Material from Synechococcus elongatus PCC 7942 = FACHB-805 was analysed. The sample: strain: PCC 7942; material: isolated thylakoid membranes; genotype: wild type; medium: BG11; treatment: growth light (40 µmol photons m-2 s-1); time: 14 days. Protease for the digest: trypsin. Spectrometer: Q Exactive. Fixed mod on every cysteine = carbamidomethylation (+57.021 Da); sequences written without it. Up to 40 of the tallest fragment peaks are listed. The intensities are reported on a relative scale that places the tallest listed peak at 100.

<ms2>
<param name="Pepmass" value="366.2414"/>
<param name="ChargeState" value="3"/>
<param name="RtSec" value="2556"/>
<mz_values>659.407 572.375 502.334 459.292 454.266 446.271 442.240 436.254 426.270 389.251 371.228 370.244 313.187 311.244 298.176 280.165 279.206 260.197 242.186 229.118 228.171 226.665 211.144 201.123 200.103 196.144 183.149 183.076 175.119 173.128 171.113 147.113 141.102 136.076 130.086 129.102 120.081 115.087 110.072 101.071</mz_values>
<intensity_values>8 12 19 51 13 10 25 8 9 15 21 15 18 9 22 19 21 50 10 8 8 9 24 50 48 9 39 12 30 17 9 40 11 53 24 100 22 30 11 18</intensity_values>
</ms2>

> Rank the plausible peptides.
VKPLSLAQLK, probability 99%

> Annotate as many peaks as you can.
  129.10 y1-H2O
  459.29 y4
  260.20 y2
  147.11 y1
  211.14 b2-NH3
  130.09 y1-NH3
  298.18 int(PLS)
  371.23 y3-NH3
  280.17 int(PLS-H2O)
  101.07 Imm-Q
  313.19 int(LAQ)
  370.24 y3-H2O
  572.38 y5
  242.19 y2-H2O
  426.27 y8-H2O 2+
  659.41 y6
  228.17 b2

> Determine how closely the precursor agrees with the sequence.
Calculation gives m/z 366.2411, hence an error of +0.7 ppm.